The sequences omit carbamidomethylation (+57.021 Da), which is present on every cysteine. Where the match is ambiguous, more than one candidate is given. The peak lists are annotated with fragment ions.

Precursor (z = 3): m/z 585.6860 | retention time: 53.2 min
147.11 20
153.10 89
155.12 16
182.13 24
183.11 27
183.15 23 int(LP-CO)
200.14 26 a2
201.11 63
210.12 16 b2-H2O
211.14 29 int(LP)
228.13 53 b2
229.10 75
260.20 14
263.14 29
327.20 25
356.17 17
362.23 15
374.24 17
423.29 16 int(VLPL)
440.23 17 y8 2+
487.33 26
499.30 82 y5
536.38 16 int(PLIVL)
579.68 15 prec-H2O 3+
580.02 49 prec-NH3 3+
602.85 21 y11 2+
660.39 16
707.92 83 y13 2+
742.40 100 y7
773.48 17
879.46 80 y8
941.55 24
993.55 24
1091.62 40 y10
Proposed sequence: QVLPLIVLHGWPGAVR
Assignment confidence: 90%
Bonds covered: 7 of 15; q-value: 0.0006; From protein: Epoxide hydrolase (NEZAVI_LOCUS6915, A0A9P0H7Q0); Protein's organism: Nezara viridula; Observed mass: 1754.036 Da

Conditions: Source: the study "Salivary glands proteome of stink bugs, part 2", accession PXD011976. The material is from Nezara viridula. Protease used: trypsin. Acquisition instrument: Q Exactive Plus.